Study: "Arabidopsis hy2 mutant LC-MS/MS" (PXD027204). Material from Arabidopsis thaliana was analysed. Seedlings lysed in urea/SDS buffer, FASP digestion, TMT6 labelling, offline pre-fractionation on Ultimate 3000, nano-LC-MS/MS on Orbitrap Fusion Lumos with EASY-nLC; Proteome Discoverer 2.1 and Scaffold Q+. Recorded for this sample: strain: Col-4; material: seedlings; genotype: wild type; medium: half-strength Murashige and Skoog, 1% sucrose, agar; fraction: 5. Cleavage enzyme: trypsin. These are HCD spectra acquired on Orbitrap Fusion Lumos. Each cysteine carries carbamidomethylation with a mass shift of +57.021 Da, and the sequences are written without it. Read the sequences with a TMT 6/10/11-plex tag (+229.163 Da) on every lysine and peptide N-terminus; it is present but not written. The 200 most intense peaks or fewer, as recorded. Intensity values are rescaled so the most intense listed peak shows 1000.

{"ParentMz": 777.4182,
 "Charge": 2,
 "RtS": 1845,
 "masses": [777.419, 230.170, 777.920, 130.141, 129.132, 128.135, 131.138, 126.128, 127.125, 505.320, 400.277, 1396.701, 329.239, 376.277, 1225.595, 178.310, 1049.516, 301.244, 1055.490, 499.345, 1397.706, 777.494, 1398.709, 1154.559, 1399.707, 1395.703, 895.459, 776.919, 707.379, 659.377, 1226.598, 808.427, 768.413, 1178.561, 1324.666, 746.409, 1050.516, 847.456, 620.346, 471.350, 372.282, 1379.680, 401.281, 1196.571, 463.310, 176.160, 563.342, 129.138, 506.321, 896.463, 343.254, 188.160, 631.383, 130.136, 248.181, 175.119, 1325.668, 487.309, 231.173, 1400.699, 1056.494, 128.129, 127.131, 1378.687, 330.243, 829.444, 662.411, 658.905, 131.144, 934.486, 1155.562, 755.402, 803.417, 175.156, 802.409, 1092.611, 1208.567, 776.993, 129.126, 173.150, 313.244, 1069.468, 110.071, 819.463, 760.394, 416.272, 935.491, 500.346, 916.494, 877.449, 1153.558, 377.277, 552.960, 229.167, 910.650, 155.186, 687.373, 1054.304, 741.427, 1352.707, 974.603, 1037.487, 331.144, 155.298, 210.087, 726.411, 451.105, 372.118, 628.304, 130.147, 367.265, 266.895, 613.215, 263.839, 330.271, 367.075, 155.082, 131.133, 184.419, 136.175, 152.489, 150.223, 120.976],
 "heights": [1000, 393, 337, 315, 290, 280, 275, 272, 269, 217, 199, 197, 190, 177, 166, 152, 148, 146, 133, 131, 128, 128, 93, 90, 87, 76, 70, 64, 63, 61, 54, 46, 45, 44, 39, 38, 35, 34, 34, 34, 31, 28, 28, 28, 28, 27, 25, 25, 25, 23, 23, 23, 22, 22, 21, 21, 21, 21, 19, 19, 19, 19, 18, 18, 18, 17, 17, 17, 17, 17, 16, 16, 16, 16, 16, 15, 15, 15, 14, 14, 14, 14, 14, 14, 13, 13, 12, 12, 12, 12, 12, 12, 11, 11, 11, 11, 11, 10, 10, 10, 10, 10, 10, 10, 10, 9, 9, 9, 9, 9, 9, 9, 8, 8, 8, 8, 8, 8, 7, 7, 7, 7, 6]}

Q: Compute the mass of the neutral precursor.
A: Result 1552.822 Da; calc: (m/z − 1.00728) × 2.

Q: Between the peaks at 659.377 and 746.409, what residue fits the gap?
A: Taking the difference yields 87.032, in agreement with serine (S), residue mass 87.032.

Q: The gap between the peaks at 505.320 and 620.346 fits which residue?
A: Gap: 115.026 | Match: asparagine (N) with deamidation | Residue mass: 115.027

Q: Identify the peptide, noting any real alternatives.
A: VAVCSTSN(+0.98)EK (very strong)

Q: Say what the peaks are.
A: prec++ (777.419), intact tag (230.170), prec++ iso1 (777.920), reporter (130.141), reporter (129.132), reporter (128.135), reporter (131.138), reporter (126.128), reporter (127.125), y2 (505.320), b2 (400.277), b1 (329.239), y1 (376.277), y9 (1225.595), b8 (1049.516), a1 (301.244), y7 (1055.490), b3 (499.345), y8 (1154.559), y6 (895.459), y4 (707.379), b4 (659.377), y9 iso1 (1226.598), y5 (808.427), prec-H2O++ (768.413), b9 (1178.561), b5 (746.409), b8 iso1 (1050.516), b6 (847.456), y3 (620.346), a3 (471.350), a2 (372.282), b2 iso1 (401.281), reporter (129.138), y2 iso1 (506.321), y6 iso1 (896.463), a4 (631.383), reporter (130.136), y2-H2O (487.309), intact tag iso1 (231.173), y7 iso1 (1056.494), reporter (128.129), reporter (127.131), b1 iso1 (330.243), b6-H2O (829.444), reporter (131.144), b7 (934.486), y8 iso1 (1155.562), y9-NH3 (1208.567), reporter (129.126), a6 (819.463), b7 iso1 (935.491), b3 iso1 (500.346), y6-H2O (877.449), y1 iso1 (377.277), y7-H2O (1037.487), int. AVC (331.144), reporter (130.147), reporter (131.133)

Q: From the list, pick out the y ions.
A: y1, y2, y3, y4, y5, y6, y7, y8 and y9.

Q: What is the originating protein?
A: CBBY-like protein (CBBY, Q94K71), residues 194 to 203; number of other genes with the same peptide: 4.